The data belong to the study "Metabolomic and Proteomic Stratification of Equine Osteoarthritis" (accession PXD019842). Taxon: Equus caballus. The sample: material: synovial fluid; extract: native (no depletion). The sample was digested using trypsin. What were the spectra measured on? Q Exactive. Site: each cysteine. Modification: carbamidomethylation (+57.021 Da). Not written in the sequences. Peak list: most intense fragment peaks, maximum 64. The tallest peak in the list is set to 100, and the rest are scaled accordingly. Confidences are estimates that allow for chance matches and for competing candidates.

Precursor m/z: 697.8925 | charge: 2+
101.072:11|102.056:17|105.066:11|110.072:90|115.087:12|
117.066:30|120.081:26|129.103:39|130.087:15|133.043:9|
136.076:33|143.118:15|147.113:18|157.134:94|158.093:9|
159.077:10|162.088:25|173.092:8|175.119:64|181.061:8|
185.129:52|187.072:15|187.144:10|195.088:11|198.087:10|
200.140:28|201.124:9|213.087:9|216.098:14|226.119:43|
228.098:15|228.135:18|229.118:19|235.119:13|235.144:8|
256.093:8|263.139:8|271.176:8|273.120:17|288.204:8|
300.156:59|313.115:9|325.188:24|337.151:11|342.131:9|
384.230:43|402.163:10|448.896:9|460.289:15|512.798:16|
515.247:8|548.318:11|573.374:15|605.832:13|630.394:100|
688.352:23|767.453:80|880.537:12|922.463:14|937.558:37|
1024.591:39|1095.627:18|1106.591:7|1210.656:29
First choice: ALDASGLHGLTALR (high, 99%)
PTMs: none; Monoisotopic mass: 1393.7678 Da; Bond coverage: 11 of 13; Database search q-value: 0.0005; Protein match: Leucine rich alpha-2-glycoprotein 1 (LRG1, A0A9L0T558); Position in protein: 249-262; Protein's organism: Equus caballus; Order taken from the database: A1-L2, T11-A12
Peak identities: 110.072 [imm H], 157.134 [a2], 158.093 [y1-NH3], 159.077 [internal AS], 173.092 [internal TA], 175.119 [y1], 185.129 [b2], 187.072 [internal DA], 195.088 [internal HG], 198.087 [internal ASG-H2O], 201.124 [internal LD-CO], 216.098 [internal ASG], 229.118 [internal LD], 271.176 [y2-NH3], 288.204 [y2], 300.156 [b3], 384.230 [y7^2+], 460.289 [y4], 512.798 [y10^2+], 515.247 [b6], 548.318 [y11^2+], 573.374 [y5], 605.832 [y12^2+], 630.394 [y6], 767.453 [y7], 880.537 [y8], 937.558 [y9], 1024.591 [y10], 1095.627 [y11], 1210.656 [y12]